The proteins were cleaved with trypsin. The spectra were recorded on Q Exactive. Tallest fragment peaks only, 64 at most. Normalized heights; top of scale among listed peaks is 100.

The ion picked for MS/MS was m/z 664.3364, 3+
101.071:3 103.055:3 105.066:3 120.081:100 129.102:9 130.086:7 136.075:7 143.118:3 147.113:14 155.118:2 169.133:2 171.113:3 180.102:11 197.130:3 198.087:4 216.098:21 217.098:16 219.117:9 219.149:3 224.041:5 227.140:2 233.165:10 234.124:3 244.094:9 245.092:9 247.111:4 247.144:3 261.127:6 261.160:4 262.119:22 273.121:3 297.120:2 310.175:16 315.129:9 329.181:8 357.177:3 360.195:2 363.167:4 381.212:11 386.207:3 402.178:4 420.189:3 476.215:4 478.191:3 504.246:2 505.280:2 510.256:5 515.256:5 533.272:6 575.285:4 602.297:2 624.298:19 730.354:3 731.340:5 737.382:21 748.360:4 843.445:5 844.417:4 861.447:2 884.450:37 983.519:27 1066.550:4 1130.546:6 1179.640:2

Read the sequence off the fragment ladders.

Precursor m/z 664.3364, charge 3+, neutral mass 1989.987 Da.

In the y series, reading runs from the C-terminus and begins at water plus a proton (19.018):
y1 147.113: +128.095 = K
y2 310.175: +163.062 = Y
y3 381.212: +71.037 = A
y4 510.256: +129.044 = E
y5 624.298: +114.042 = N
y6 737.382: +113.084 = L/I
y7 884.450: +147.068 = F
y8 983.519: +99.069 = V
y9 1130.546: +147.027 = M(+15.99)
From the last y ion to the whole peptide (MH+): 860.45 = an unassigned stretch

b ions read from the N-terminal end; the starting point is a proton (1.007):
b2 262.119: +261.112 = a gap that could be F + N
b3 363.167: +101.048 = T
b4 420.189: +57.022 = G
b5 533.272: +113.083 = L/I
b7 748.360: +215.088 = a gap that could be N + T, or Q + S
b8 861.447: +113.087 = L/I

Putting the steps together: [261.112 Da]TGL[215.088 Da]LM(ox)VFLNEAYK. This is not a full sequence. L stands for leucine or isoleucine, which have the same mass.

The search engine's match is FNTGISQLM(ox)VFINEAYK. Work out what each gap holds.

261.112 Da is FN, whose residues add up to 261.111.
215.088 Da is SQ, whose residues add up to 215.091.
The whole peptide comes to 1989.987 Da, against 1989.987 measured.

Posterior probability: 99%
Explained peaks: 120.08 imm F, 884.45 y7, 983.52 y8, 262.12 b2, 737.38 y6, 216.10 NT internal, 624.30 y5, 310.18 y2, 147.11 y1, 381.21 y3, 233.17 FI-CO internal, 219.12 M(ox)V-CO internal, 244.09 NE internal, 245.09 b2-NH3, 315.13 NEA internal, 129.10 y1-H2O, 329.18 ISQ internal, 130.09 y1-NH3, 136.08 imm Y, 1130.55 y9, 533.27 b5, 261.13 LM(ox) internal, 515.26 b5-H2O, 731.34 b7-NH3, 510.26 y4, 402.18 b4-H2O, 1066.55 y9-CH4SO, 247.11 M(ox)V internal, 844.42 b8-NH3, 476.22 SQLM(ox) internal, 198.09 NT-H2O internal, 748.36 b7, 261.16 FI internal, 363.17 b3, 219.15 VF-CO internal, 730.35 b7-H2O, 247.14 VF internal, 273.12 NTG internal, 101.07 imm Q, 357.18 INE internal, 234.12 a2, 143.12 GI-CO internal, 478.19 NEAY internal, 420.19 b4, 171.11 GI internal, 504.25 FINE internal, 505.28 a5, 297.12 NEA-H2O internal, 360.20 LM(ox)V internal, 861.45 b8, 1179.64 y10-CH4SO, 602.30 b6-H2O